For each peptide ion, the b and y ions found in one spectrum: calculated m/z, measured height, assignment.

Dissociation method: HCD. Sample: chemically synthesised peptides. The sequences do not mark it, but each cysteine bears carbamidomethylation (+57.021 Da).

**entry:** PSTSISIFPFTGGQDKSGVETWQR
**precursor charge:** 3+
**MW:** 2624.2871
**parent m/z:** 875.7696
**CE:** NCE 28
|mass/charge|Relative|Annotation|
|:-:|:-:|:-:|
|896.934|1.00|y16 2+|
|875.936|0.97|b17 2+|
|1070.526|0.76|y19 2+|
|970.469|0.73|y17 2+|
|1027.010|0.21|y18 2+|
|1127.069|0.21|y20 2+|
|373.172|0.17|b4|
|486.256|0.16|b5|
|185.092|0.14|b2|
|1170.585|0.13|y21 2+|
|1221.108|0.13|y22 2+|
|774.874|0.11|y14 2+|
|286.140|0.11|b3|
|962.469|0.10|y8|
|1090.564|0.10|y9|
|175.119|0.09|y1|
|573.288|0.09|b6|
|590.305|0.07|y4|
|724.350|0.07|y13 2+|
|833.440|0.07|b8|
|1264.624|0.06|y23 2+|
|953.981|0.06|b19 2+|
|1018.502|0.05|b20 2+|
|848.408|0.05|y15 2+|
|303.178|0.03|y2|
//

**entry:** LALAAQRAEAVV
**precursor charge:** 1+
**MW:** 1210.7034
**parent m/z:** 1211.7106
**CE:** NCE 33
|mass/charge|Relative|Annotation|
|:-:|:-:|:-:|
|924.526|1.00|b9|
|724.446|0.78|b7|
|1094.632|0.74|b11|
|995.563|0.35|b10|
|298.213|0.29|b3|
|369.250|0.29|b4|
|440.287|0.28|b5|
|644.373|0.20|y6|
|795.484|0.18|b8|
|568.345|0.16|b6|
|843.468|0.13|y8|
|185.128|0.12|b2|
|914.505|0.11|y9|
|772.431|0.11|y7|
|1027.589|0.05|y10|
//

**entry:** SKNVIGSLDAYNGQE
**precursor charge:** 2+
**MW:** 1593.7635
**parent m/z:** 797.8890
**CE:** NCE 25
|mass/charge|Relative|Annotation|
|:-:|:-:|:-:|
|542.330|1.00|b5|
|1053.448|0.51|y10|
|1148.595|0.47|b11|
|429.246|0.45|b4|
|447.183|0.34|y4|
|985.531|0.34|b10|
|1262.638|0.34|b12|
|799.467|0.32|b8|
|914.494|0.27|b9|
|724.362|0.26|b14 2+|
|333.140|0.26|y3|
|610.247|0.23|y5|
|1166.532|0.22|y11|
|686.383|0.21|b7|
|276.119|0.21|y2|
|660.333|0.18|b13 2+|
|599.351|0.17|b6|
|1319.659|0.17|b13|
|796.311|0.16|y7|
|681.284|0.16|y6|
|216.134|0.15|b2|
|909.395|0.11|y8|
|148.060|0.08|y1|
|631.822|0.07|b12 2+|
|996.427|0.07|y9|
|330.177|0.06|b3|
|1379.644|0.03|y13|
|1447.718|0.02|b14|
|574.801|0.02|b11 2+|
|1265.601|0.02|y12|
|493.269|0.01|b10 2+|
|457.751|0.01|b9 2+|
//

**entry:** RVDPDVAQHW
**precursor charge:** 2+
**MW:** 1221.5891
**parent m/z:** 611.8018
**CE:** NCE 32
|mass/charge|Relative|Annotation|
|:-:|:-:|:-:|
|881.448|1.00|b8|
|371.204|0.66|b3|
|342.156|0.46|y2|
|583.283|0.33|b5|
|753.389|0.27|b7|
|682.352|0.21|b6|
|509.757|0.17|b9 2+|
|852.400|0.13|y7|
|1018.506|0.06|b9|
|377.198|0.06|b7 2+|
|205.097|0.06|y1|
|640.320|0.05|y5|
|541.252|0.04|y4|
|341.680|0.03|b6 2+|
|470.215|0.02|y3|
|256.177|0.02|b2|
|292.145|0.01|b5 2+|
|441.227|0.01|b8 2+|
|468.257|0.01|b4|
|967.427|0.01|y8|
//

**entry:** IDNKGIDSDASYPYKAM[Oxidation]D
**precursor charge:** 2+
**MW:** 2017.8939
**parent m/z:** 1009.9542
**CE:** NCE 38
|mass/charge|Relative|Annotation|
|:-:|:-:|:-:|
|740.328|1.00|y6|
|480.212|0.89|y4|
|528.278|0.67|b5|
|229.118|0.65|b2|
|281.080|0.48|y2|
|352.117|0.28|y3|
|343.161|0.23|b3|
|641.362|0.23|b6|
|643.276|0.21|y5|
|471.256|0.21|b4|
|756.389|0.16|b7|
|903.392|0.14|y7|
|958.448|0.08|b9|
|1116.517|0.07|b11|
|1061.461|0.07|y9|
|1279.580|0.06|b12|
|843.421|0.04|b8|
|1029.485|0.04|b10|
|479.727|0.04|b9 2+|
//

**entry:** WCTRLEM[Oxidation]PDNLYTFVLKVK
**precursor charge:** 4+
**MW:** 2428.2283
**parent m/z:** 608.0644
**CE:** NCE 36
|mass/charge|Relative|Annotation|
|:-:|:-:|:-:|
|834.545|1.00|y7|
|487.360|0.81|y4|
|993.428|0.73|b7|
|733.497|0.72|y6|
|586.429|0.69|y5|
|374.276|0.55|y3|
|660.279|0.55|b10 2+|
|246.181|0.42|y2|
|147.113|0.39|y1|
|846.393|0.33|b6|
|716.821|0.31|b11 2+|
|997.608|0.30|y8|
|497.218|0.24|b7 2+|
|603.258|0.18|b9 2+|
|347.117|0.17|b2|
|604.266|0.15|b4|
|1319.551|0.13|b10|
|423.700|0.06|b6 2+|
|293.718|0.06|y5 2+|
|367.252|0.05|y6 2+|
|417.776|0.05|y7 2+|
|499.308|0.05|y8 2+|
//

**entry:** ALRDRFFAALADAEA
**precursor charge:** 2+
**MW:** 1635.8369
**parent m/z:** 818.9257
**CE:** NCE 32
|mass/charge|Relative|Annotation|
|:-:|:-:|:-:|
|674.362|1.00|b12 2+|
|783.407|0.26|y14 2+|
|774.402|0.17|b14 2+|
|456.257|0.10|b4|
|709.881|0.07|b13 2+|
|524.788|0.06|b9 2+|
|581.330|0.05|b10 2+|
|616.849|0.05|b11 2+|
|1181.595|0.04|y11|
|612.358|0.03|b5|
|185.128|0.02|b2|
|589.283|0.02|y6|
|489.269|0.01|b8 2+|
//

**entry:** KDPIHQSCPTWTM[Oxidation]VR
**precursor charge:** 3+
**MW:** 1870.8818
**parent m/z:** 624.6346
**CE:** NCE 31
|mass/charge|Relative|Annotation|
|:-:|:-:|:-:|
|906.450|1.00|y7|
|708.350|0.67|y5|
|522.270|0.51|y4|
|453.729|0.50|y7 2+|
|814.887|0.47|y13 2+|
|244.129|0.44|b2|
|709.819|0.41|y11 2+|
|591.325|0.34|b5|
|483.727|0.32|b8 2+|
|809.397|0.31|y6|
|966.446|0.25|b8|
|1153.513|0.24|y9|
|872.401|0.22|y14 2+|
|360.195|0.18|b6 2+|
|403.711|0.14|b7 2+|
|175.119|0.14|y1|
|1066.481|0.12|y8|
|421.223|0.11|y3|
|582.777|0.10|b10 2+|
|533.744|0.09|y8 2+|
|1281.571|0.09|y10|
|719.383|0.09|b6|
|532.253|0.08|b9 2+|
|296.166|0.06|b5 2+|
|341.182|0.06|b3|
|354.679|0.05|y5 2+|
|1164.547|0.05|b10|
|641.289|0.05|y10 2+|
|274.187|0.04|y2|
|675.817|0.04|b11 2+|
|766.361|0.04|y12 2+|
|726.340|0.02|b12 2+|
//

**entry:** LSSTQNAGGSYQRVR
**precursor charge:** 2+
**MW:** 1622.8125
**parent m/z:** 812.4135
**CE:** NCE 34
|mass/charge|Relative|Annotation|
|:-:|:-:|:-:|
|175.119|1.00|y1|
|755.871|0.42|y14 2+|
|712.355|0.31|y13 2+|
|922.485|0.27|y8|
|668.839|0.27|y12 2+|
|201.123|0.23|b2|
|497.265|0.23|y9 2+|
|1107.565|0.22|y10|
|274.187|0.21|y2|
|618.316|0.20|y11 2+|
|1449.708|0.17|b14|
|993.522|0.12|y9|
|702.342|0.11|b7|
|517.262|0.08|b5|
|554.286|0.08|y10 2+|
|389.203|0.07|b4|
//

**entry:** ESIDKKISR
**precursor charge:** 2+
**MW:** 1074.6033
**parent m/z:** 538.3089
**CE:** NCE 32
|mass/charge|Relative|Annotation|
|:-:|:-:|:-:|
|503.330|1.00|y4|
|375.235|0.64|y3|
|175.119|0.45|y1|
|316.216|0.38|y5 2+|
|217.082|0.35|b2|
|262.151|0.31|y2|
|473.788|0.24|y8 2+|
|430.272|0.24|y7 2+|
|373.730|0.18|y6 2+|
//